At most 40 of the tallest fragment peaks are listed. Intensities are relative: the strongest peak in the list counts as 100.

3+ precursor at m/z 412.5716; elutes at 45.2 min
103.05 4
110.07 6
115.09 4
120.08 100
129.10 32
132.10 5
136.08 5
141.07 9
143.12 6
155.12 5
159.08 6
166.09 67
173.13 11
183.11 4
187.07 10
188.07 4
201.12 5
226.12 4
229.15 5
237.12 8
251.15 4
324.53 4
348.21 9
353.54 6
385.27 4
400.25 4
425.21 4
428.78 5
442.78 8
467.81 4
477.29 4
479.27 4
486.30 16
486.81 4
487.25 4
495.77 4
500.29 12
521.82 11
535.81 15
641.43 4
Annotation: y1 +F (166.09); y2 +A (237.12); y8++ (467.81); b2 +AD (187.07); b9++ (500.29); b10++ +A (535.81); a2 (159.08); int SI-CO (173.13); int SI-H2O (183.11); int SI (201.12); imm(F) (120.08)
Proposed peptide: ADDKKLKSIAF
Est. probability: 80%
Lower-ranked matches: n/a
Observed mass: 1234.693 Da

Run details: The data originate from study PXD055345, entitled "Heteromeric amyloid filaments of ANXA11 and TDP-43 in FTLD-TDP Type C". The sample was prepared from Homo sapiens. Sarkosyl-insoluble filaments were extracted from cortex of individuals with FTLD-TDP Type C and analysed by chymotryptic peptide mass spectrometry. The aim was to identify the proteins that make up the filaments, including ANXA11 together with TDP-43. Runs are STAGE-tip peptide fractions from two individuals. Experimental condition: material: prefrontal cortex, sarkosyl-insoluble filament extract; clinical group: FTLD-TDP type C; extract: sarkosyl-insoluble, chymotrypsin digest; fraction: 3. Cleaved with chymotrypsin. Fragmentation: HCD; instrument: Q Exactive Plus.